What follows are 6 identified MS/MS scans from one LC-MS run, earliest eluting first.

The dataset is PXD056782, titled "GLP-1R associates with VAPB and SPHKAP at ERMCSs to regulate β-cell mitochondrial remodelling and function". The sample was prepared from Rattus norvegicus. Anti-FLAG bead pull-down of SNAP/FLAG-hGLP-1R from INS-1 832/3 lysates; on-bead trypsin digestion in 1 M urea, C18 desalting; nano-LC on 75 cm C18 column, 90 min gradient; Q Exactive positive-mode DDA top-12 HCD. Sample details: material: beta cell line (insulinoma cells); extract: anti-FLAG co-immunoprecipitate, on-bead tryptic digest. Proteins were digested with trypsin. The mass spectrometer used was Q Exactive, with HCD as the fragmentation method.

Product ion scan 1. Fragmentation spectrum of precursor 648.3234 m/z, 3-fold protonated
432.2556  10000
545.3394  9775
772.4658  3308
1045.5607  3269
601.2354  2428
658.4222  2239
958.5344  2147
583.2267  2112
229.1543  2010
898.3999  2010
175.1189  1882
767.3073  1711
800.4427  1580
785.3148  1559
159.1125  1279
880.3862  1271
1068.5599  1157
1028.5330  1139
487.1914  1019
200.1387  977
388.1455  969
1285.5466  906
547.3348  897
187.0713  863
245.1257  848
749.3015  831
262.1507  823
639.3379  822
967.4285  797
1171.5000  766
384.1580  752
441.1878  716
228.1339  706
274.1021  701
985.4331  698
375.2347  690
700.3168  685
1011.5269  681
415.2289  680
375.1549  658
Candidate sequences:
1. EGYHNPSISGENLIGLSR	99%
Modified residues: none | Theoretical neutral mass: 1941.9545 Da | Organism: Rattus norvegicus
Peak identities: y1 175.1189 | y2 262.1507 | y3 375.2347 | y4 432.2556 | y5 545.3394 | y6 658.4222 | y7 772.4658 | y9 958.5344 | y10 1045.5607 | b2 187.0713 | b4 487.1914 | b5 601.2354 | b7 785.3148 | b8 898.3999 | b9 985.4331 | b11 1171.5000 | b12 1285.5466 | y2-NH3 245.1257 | y4-NH3 415.2289 | y10-NH3 1028.5330 | b5-H2O 583.2267 | b7-H2O 767.3073 | b7-H2O++ 384.1580 | b8-H2O 880.3862 | b8-NH3++ 441.1878 | b9-H2O 967.4285 | int NL-CO 200.1387 | int NL 228.1339 | int SGE 274.1021 | int SGEN 388.1455

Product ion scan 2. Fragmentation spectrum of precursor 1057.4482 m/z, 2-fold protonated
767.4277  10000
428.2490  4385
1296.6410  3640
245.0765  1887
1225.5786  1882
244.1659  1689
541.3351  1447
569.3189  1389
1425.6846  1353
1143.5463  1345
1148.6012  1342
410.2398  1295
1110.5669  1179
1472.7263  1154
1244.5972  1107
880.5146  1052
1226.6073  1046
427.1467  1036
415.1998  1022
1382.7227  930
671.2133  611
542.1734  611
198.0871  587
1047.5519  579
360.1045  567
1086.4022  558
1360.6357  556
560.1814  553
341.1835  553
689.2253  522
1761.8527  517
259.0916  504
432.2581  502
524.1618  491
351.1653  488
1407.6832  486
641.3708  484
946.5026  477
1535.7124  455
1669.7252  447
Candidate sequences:
1. EADEDEEADDDIPELPSPK	99%
Modified residues: none | Theoretical neutral mass: 2112.8859 Da | Organism: Rattus norvegicus
Peak identities: y2 244.1659 | y4 428.2490 | y5 541.3351 | y7 767.4277 | y8 880.5146 | y10 1110.5669 | y11 1225.5786 | y12 1296.6410 | y13 1425.6846 | y15 1669.7252 | b5 560.1814 | b6 689.2253 | y4-H2O 410.2398 | y13-H2O 1407.6832 | b4-H2O 427.1467 | b5-H2O 542.1734 | b6-H2O 671.2133 | int DE 245.0765 | int EE 259.0916 | int DED 360.1045

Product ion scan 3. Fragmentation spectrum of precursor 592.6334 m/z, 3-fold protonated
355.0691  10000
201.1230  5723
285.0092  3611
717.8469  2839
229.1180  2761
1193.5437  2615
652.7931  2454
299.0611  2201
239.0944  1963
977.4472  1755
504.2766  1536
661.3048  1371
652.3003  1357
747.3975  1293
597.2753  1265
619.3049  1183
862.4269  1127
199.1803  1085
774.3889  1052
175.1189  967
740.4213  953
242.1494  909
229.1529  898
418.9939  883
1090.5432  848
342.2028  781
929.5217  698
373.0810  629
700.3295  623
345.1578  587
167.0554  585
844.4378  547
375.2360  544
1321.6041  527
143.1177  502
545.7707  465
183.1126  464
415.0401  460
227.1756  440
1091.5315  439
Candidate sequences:
1. DLILQCLDDKDESIR	99%
Modified residues: none | Theoretical neutral mass: 1774.8771 Da | Organism: Rattus norvegicus
Peak identities: y1 175.1189 | y3 375.2360 | y4 504.2766 | y5 619.3049 | y6 747.3975 | y7 862.4269 | y8 977.4472 | y9 1090.5432 | y9++ 545.7707 | y10 1193.5437 | y10++ 597.2753 | y11 1321.6041 | y11++ 661.3048 | y12++ 717.8469 | y13++ 774.3889 | b2 229.1180 | b3 342.2028 | y11-H2O++ 652.3003 | y11-NH3++ 652.7931 | a2 201.1230 | int LI-CO 199.1803 | int LI 227.1756 | int LQ 242.1494 | int LQC 345.1578

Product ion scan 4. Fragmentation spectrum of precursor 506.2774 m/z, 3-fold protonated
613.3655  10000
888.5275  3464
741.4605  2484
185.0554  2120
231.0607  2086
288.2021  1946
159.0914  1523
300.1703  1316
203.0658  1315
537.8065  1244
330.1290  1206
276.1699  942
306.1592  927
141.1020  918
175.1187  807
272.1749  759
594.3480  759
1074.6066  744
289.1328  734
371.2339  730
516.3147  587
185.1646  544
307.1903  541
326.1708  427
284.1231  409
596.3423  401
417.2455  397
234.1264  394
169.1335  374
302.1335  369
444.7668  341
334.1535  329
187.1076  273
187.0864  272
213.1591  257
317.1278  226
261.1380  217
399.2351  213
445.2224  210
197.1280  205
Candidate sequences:
1. DDVLWFKPVELR	99%
Modified residues: none | Theoretical neutral mass: 1515.8086 Da | Organism: Rattus norvegicus
Peak identities: y1 175.1187 | y2 288.2021 | y3 417.2455 | y4 516.3147 | y5 613.3655 | y5++ 307.1903 | y6 741.4605 | y6++ 371.2339 | y7 888.5275 | y7++ 444.7668 | y8 1074.6066 | y8++ 537.8065 | y9++ 594.3480 | b2 231.0607 | b3 330.1290 | y3-H2O 399.2351 | y5-NH3 596.3423 | a2 203.0658 | a3 302.1335 | int PV-CO 169.1335 | int VL-CO 185.1646 | int PV 197.1280 | int VL 213.1591 | int LW-CO 272.1749 | int FK 276.1699 | int LW 300.1703 | int WF-CO 306.1592 | int PVE 326.1708 | int WF 334.1535 | imm. W 159.0914

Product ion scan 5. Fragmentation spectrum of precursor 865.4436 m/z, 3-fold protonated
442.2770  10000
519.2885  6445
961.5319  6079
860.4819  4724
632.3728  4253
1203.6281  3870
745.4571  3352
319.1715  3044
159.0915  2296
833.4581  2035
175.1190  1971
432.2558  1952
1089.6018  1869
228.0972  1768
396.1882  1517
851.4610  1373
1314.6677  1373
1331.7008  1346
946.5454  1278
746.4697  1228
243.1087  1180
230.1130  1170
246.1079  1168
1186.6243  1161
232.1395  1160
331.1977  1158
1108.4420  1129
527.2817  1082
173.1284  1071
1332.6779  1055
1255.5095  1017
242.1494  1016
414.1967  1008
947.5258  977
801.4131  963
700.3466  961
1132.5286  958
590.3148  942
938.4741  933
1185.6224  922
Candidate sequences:
1. STGLSVFNGGTELQNQTDLLSLSGR	99%
Modified residues: none | Theoretical neutral mass: 2593.2984 Da | Organism: Rattus norvegicus
Peak identities: y1 175.1190 | y2 232.1395 | y3 319.1715 | y4 432.2558 | y5 519.2885 | y6 632.3728 | y7 745.4571 | y8 860.4819 | y9 961.5319 | y10 1089.6018 | y11 1203.6281 | y12 1331.7008 | b3 246.1079 | y11-H2O 1185.6224 | y12-NH3 1314.6677 | b3-H2O 228.0972 | b6-H2O 527.2817 | b12-H2O 1132.5286 | int QT 230.1130 | int LQ 242.1494 | int QN 243.1087 | y11-H2O isotope 1186.6243

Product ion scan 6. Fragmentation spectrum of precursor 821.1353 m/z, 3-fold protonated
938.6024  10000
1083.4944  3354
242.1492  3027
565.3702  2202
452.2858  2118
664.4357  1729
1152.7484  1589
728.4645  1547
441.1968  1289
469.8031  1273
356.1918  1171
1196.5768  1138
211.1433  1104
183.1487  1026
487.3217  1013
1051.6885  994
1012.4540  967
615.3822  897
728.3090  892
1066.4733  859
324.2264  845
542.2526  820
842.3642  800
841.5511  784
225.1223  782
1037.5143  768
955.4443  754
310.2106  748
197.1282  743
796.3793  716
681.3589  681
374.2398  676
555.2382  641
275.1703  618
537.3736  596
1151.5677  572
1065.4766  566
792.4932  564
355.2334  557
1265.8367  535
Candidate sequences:
1. LQNPDLDSEALLTLPLLQLVQK	99%
Modified residues: none | Theoretical neutral mass: 2460.3839 Da | Organism: Rattus norvegicus
Peak identities: y2 275.1703 | y3 374.2398 | y4 487.3217 | y5 615.3822 | y6 728.4645 | y7 841.5511 | y8 938.6024 | y8++ 469.8031 | y9 1051.6885 | y10 1152.7484 | b2 242.1492 | b3 356.1918 | b6 681.3589 | b7 796.3793 | b9 1012.4540 | b10 1083.4944 | b11 1196.5768 | b2-NH3 225.1223 | b10-H2O 1065.4766 | b10-NH3 1066.4733 | int LP-CO 183.1487 | int LP 211.1433 | int LPL 324.2264 | int LLQ 355.2334 | int PDLD 441.1968 | int PLLQ 452.2858 | int PLLQL 565.3702 | int PLLQLV 664.4357